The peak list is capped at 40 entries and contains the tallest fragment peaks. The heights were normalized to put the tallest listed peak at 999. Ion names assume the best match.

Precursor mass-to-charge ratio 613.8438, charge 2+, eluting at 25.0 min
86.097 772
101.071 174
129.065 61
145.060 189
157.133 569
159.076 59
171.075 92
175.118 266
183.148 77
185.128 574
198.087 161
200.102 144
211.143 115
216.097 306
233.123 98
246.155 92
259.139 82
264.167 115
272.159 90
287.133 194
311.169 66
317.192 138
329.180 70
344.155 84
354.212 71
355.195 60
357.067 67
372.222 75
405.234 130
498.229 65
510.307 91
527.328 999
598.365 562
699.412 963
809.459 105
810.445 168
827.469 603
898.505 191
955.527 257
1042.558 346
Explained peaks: 175.118 [y1], 246.155 [y2], 317.192 [y3], 527.328 [y5], 598.365 [y6], 699.412 [y7], 827.469 [y8], 898.505 [y9], 955.527 [y10], 1042.558 [y11], 185.128 [b2], 272.159 [b3], 329.180 [b4], 809.459 [y8-18], 810.445 [y8-17], 405.234 [y8-18^2], 311.169 [b4-18], 157.133 [a2], 129.065 [int GA], 145.060 [int SG], 159.076 [int AS], 183.148 [int PI-28], 198.087 [int ASG-18], 200.102 [int AQ], 211.143 [int PI], 216.097 [int ASG], 287.133 [int ASGA], 344.155 [int SGAQ], 86.097 [immonium L/I], 101.071 [immonium Q]
Putative peptide: LASGAQTAPIAAR
Assignment confidence: 0.99
Also possible: none close
Modified residues: none
Formula: C52H91N17O17
Error: -3.9 ppm
Protein match: Peptidase C14 caspase domain-containing protein (NITMOv2_3684, A0A0K2GGK9)
Protein's organism: Nitrospira moscoviensis
Precursor neutral mass: 1225.673 Da
Order not fixed by the main ion series: L1-A2, P9-I10

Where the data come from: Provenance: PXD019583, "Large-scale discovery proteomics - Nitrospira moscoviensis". Derived from Nitrospira moscoviensis. Sample details: run type: fraction series; strain: M-1; genome: NZ_CP011801.1; material: cells; medium: NOB mineral salts medium with nitrite; setting: membrane bioreactor, steady state; extract: soluble protein fraction, high pH reversed-phase fractionated; fraction: high pH fraction 3. Protease for the digest: trypsin. The instrument in this experiment was Q Exactive.